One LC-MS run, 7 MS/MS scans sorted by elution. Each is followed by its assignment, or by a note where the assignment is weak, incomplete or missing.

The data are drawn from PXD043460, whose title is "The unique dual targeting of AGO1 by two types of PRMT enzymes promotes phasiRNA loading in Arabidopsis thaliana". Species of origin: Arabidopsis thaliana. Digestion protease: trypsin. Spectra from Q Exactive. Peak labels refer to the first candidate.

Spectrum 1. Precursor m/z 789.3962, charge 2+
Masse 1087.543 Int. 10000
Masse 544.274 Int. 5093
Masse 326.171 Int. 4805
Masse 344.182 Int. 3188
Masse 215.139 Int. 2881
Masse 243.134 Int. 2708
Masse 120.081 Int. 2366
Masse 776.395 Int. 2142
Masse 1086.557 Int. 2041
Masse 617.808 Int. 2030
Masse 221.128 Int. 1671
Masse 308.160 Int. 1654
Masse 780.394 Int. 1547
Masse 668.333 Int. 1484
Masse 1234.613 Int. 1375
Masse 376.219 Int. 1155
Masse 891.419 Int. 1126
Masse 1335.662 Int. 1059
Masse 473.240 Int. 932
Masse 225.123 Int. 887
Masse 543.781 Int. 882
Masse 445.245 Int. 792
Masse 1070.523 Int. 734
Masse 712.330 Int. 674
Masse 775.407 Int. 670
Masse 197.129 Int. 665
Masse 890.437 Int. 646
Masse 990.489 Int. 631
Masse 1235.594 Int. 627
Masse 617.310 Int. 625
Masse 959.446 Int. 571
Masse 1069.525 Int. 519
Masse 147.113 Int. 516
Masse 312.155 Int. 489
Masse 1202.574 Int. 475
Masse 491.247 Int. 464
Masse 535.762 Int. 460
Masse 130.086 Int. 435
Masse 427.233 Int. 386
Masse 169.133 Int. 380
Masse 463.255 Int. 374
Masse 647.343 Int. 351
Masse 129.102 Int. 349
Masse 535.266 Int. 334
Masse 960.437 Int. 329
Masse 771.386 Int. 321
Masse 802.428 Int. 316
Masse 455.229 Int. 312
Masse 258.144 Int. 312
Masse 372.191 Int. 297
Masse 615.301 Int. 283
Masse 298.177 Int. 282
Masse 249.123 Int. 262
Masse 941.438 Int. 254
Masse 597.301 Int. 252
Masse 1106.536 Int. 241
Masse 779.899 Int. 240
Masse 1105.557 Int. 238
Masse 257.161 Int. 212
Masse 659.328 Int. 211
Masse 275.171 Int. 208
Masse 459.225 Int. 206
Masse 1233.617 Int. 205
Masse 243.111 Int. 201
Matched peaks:
ion	m/z
b9+	1087.543
b9++	544.274
b3-H2O+	326.171
b3+	344.182
a2+	215.139
b2+	243.134
imm F	120.081
y6+	776.395
y10++	617.808
TF-CO internal	221.128
parent-H2O++	780.394
y11++	668.333
y10+	1234.613
y3+	376.219
y7+	891.419
y11+	1335.662
b4-H2O+	473.240
b2-H2O+	225.123
TFPV internal	445.245
b9-NH3+	1070.523
PVDERN(deam) internal	712.330
PV internal	197.129
y8+	990.489
b9-H2O+	1069.525
y1+	147.113
PVD internal	312.155
b10+	1202.574
b4+	491.247
b9-NH3++	535.762
y1-NH3+	130.086
PV-CO internal	169.133
a4+	463.255
y5+	647.343
y1-H2O+	129.102
b9-H2O++	535.266
y2-NH3+	258.144
TF internal	249.123
PVDER internal	597.301
y2-H2O+	257.161
y11-H2O++	659.328
y2+	275.171
FPVD internal	459.225
Leading candidate: ELTFPVDERN(deam)TQK (confidence 0.95)
Residues whose order the peaks leave open: E1-L2

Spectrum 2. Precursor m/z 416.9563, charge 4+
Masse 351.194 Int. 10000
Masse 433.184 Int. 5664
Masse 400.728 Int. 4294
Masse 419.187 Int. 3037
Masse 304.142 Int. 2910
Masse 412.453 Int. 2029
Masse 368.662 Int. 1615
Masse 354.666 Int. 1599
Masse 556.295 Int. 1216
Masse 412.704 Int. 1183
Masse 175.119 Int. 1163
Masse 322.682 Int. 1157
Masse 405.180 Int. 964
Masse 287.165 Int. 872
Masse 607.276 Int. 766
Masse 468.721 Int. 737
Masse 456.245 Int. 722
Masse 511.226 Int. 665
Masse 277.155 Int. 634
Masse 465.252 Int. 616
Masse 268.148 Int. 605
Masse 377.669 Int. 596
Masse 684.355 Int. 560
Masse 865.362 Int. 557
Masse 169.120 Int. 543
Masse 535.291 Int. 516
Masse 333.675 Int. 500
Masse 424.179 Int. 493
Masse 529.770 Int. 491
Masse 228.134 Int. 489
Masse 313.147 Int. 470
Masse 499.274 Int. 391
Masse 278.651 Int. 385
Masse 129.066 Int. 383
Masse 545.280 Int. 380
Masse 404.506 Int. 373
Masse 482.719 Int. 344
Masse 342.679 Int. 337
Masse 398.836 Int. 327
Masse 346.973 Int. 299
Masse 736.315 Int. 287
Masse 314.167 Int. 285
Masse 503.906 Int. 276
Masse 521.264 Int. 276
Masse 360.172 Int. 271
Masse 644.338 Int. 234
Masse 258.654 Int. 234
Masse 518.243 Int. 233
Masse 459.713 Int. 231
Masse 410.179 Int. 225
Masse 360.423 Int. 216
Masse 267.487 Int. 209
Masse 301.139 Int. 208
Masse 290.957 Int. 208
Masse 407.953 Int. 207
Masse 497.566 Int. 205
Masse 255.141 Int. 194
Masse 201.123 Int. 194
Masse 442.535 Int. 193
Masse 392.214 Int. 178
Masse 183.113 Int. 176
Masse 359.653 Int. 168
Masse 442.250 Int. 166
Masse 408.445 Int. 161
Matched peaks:
ion	m/z
y7++	351.194
y8++	400.728
parent-H2O++++	412.453
y5-NH3+	556.295
parent-NH3++++	412.704
y1+	175.119
y6++	322.682
y5++	287.165
b5+	607.276
y9-H2O++	456.245
y9++	465.252
y7-NH3+	684.355
b7+	865.362
y10++	529.770
b2+	228.134
y4-NH3+	499.274
y5-NH3++	278.651
GA internal	129.066
y11+++	404.506
y7-NH3++	342.679
b6+	736.315
y6-NH3++	314.167
y13++++	360.172
y4++	258.654
y13++++ isotope	360.423
y8+++	267.487
y8-NH3++	392.214
y3-NH3+	442.250
Leading candidate: INLLDEEVGAGGQRR plus a calcium ion in place of two protons (+37.947 Da), site not determined (confidence 0.90)

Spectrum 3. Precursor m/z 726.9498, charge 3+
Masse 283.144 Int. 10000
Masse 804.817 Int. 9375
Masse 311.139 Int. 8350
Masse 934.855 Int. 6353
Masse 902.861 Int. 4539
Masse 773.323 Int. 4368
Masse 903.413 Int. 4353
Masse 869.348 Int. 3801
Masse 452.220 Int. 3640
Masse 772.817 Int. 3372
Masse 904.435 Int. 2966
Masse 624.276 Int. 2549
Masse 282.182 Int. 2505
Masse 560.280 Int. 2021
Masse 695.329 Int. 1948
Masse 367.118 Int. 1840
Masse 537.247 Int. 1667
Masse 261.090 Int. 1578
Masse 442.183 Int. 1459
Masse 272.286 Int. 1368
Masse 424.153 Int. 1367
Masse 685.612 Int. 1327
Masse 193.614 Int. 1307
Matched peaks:
ion	m/z
a2+	283.144
y16++	804.817
b2+	311.139
y18++	934.855
y18-CH4SO++	902.861
y16-CH4SO++ isotope	773.323
y17++	869.348
y16-CH4SO++	772.817
y6+	624.276
y6-CH4SO+	560.280
y5+	537.247
ME internal	261.090
b3+	442.183
YME internal	424.153
Leading candidate: FYMEPETSDSGSMASGSM(ox)AR and a sodium ion in place of a proton (+21.982 Da), position not fixed by the fragments (confidence 0.40)

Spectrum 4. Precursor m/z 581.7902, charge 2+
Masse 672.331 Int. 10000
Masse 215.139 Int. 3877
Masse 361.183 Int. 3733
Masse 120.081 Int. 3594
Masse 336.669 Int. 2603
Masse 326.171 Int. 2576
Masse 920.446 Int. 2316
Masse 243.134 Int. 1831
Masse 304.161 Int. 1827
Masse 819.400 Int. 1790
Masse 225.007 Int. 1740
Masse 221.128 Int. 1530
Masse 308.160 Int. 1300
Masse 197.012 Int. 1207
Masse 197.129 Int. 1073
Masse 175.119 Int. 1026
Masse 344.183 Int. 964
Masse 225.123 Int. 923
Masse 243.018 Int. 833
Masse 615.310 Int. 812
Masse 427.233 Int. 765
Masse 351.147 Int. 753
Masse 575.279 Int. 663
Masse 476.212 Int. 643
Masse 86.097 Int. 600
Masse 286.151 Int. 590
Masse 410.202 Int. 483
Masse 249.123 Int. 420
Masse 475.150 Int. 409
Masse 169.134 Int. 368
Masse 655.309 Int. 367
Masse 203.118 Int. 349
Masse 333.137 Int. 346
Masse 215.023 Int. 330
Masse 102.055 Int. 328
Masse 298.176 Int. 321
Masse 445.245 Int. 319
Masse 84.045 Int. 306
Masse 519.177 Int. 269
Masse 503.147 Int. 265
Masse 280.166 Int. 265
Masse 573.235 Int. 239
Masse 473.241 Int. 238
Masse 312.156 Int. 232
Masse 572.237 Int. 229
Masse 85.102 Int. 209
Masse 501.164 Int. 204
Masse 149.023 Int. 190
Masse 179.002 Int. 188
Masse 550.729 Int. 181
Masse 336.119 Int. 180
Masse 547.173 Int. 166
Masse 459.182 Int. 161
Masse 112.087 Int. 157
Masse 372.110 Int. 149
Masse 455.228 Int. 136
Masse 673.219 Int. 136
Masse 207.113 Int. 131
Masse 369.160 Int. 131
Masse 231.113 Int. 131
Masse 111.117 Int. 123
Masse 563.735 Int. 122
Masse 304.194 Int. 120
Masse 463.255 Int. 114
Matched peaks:
ion	m/z
y5+	672.331
a2+	215.139
imm F	120.081
y5++	336.669
b3-H2O+	326.171
y7+	920.446
b2+	243.134
y2+	304.161
y6+	819.400
TF-CO internal	221.128
PV internal	197.129
y1+	175.119
b3+	344.183
b2-H2O+	225.123
y4+	575.279
y3+	476.212
imm L/I	86.097
y2-H2O+	286.151
y6++	410.202
TF internal	249.123
PV-CO internal	169.134
y5-NH3+	655.309
a1+	102.055
TFPV internal	445.245
imm E-H2O	84.045
b4-H2O+	473.241
y3-NH3+	459.182
imm R-NH3	112.087
TF-H2O internal	231.113
Leading candidate: ELTFPVD(cam)ER (confidence 0.70); or ELTFPVDE(cam)R (confidence 0.05)
Positional isomers that this scan does not fully resolve.

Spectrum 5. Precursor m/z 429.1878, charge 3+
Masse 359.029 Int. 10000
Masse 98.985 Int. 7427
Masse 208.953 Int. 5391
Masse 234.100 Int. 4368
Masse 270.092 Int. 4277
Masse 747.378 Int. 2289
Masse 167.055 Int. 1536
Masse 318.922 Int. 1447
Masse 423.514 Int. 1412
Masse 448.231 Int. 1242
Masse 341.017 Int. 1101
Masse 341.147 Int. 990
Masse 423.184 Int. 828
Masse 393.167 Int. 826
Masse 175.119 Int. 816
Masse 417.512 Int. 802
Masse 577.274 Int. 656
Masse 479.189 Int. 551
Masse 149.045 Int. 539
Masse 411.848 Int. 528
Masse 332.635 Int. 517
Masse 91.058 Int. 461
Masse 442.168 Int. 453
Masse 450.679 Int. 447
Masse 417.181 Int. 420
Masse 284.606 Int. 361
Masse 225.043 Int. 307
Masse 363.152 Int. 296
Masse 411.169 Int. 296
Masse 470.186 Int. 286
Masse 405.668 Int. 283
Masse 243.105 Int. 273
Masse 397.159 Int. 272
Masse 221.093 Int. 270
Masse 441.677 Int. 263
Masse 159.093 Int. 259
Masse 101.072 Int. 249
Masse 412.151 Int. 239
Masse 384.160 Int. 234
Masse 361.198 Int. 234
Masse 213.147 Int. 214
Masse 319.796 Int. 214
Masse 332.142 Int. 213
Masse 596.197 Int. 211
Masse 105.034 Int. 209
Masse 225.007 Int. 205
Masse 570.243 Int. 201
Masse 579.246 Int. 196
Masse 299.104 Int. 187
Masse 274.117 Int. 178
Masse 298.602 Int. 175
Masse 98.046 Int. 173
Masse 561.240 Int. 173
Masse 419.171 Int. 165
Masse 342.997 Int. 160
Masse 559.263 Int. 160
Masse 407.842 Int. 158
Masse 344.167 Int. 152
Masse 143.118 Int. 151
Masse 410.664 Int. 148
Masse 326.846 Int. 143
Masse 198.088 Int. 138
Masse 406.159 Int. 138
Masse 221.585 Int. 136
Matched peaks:
ion	m/z
y6+	747.378
parent-NH3+++	423.514
y3+	448.231
parent-H2O+++	423.184
y1+	175.119
y4+	577.274
y8++	479.189
y7-NH3++	442.168
y7++	450.679
y8-H2O++	470.186
y7-H2O++	441.677
imm W	159.093
a1+	101.072
y2+	361.198
y8+++	319.796
b6+	596.197
y10-H2O++	570.243
y10++	579.246
y4-H2O+	559.263
b2-H2O+	198.088
Leading candidate: QSLGDGLESWR and a calcium ion in place of two protons (+37.947 Da), position not fixed by the fragments (confidence 0.90)

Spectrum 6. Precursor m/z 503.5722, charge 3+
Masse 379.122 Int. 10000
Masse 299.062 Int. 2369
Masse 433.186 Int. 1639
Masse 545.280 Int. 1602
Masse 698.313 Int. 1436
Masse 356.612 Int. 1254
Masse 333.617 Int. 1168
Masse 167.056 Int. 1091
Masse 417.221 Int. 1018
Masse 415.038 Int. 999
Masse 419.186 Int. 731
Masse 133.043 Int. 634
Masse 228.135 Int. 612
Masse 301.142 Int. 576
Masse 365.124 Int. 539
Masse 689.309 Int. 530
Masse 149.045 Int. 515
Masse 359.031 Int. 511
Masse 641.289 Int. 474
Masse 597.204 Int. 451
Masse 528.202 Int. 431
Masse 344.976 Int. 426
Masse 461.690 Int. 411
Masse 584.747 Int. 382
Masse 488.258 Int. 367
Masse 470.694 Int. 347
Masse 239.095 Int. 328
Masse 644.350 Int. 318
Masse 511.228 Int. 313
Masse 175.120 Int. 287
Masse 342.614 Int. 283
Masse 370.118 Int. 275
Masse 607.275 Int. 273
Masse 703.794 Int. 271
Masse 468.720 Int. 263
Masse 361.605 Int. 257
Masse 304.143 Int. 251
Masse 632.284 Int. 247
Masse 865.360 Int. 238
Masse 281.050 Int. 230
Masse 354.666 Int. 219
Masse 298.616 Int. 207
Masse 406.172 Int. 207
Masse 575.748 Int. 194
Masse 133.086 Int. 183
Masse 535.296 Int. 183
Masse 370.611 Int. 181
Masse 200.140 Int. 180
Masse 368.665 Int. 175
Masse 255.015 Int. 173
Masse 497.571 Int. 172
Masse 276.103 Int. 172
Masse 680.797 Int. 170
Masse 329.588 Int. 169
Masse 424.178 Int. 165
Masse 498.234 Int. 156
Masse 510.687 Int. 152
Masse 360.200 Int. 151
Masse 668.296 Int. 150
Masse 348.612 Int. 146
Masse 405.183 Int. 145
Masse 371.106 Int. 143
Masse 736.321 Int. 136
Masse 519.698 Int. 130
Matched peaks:
ion	m/z
y6+	545.280
y13++	698.313
y4+	417.221
b2+	228.135
y13-H2O++	689.309
y12++	641.289
y10++	528.202
y11++	584.747
y5+	488.258
y7+	644.350
y1+	175.120
b5+	607.275
y12-H2O++	632.284
b7+	865.360
y11-H2O++	575.748
a2+	200.140
parent-H2O+++	497.571
y3+	360.200
b6+	736.321
y10-NH3++	519.698
Leading candidate: INLLDEEVGAGGQR with a calcium ion in place of two protons (+37.947 Da) (unlocalised) (confidence 0.90)

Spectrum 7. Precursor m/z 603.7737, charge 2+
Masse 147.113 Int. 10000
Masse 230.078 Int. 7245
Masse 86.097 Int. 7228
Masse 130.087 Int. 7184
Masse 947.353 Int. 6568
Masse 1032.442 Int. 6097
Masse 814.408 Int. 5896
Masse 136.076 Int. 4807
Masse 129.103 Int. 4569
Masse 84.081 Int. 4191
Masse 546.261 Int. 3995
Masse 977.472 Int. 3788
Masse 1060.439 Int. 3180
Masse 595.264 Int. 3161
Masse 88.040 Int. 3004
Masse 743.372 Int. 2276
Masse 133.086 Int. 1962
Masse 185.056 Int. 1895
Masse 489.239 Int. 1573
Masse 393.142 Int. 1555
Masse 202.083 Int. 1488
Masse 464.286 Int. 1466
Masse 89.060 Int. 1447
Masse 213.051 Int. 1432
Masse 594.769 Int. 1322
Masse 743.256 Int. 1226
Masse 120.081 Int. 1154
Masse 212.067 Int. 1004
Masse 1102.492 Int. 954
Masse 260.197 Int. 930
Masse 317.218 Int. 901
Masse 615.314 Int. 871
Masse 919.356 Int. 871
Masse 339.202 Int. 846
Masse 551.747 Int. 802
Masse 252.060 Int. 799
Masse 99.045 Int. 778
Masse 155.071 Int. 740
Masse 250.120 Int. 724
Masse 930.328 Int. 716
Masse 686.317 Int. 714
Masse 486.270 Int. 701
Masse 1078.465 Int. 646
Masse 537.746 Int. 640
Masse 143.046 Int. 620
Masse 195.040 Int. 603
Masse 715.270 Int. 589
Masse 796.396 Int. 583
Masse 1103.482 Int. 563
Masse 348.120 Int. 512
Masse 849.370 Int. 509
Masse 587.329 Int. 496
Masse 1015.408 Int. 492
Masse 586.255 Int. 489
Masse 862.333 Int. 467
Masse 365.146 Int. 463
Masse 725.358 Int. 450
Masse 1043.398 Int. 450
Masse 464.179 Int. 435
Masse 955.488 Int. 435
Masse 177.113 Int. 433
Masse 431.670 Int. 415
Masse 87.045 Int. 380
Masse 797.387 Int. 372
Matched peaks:
ion	m/z
y1+	147.113
b2+	230.078
imm L/I	86.097
y1-NH3+	130.087
b8+	947.353
a9+	1032.442
y7+	814.408
imm Y	136.076
y1-H2O+	129.103
imm K-NH3	84.081
y9++	546.261
y8+	977.472
b9+	1060.439
parent-NH3++	595.264
a1+	88.040
y6+	743.372
y8++	489.239
b3+	393.142
a2+	202.083
y4+	464.286
b2-NH3+	213.051
parent-H2O++	594.769
b6+	743.256
imm F	120.081
b2-H2O+	212.067
y2+	260.197
y3+	317.218
y5+	615.314
a8+	919.356
b8-NH3+	930.328
y9-NH3++	537.746
a6+	715.270
y7-H2O+	796.396
a3+	365.146
y6-H2O+	725.358
b4+	464.179
y7-NH3+	797.387
Leading candidate: DNYAQEFGIK, carrying a sodium ion in place of a proton (+21.982 Da) at an undetermined site (confidence 0.90)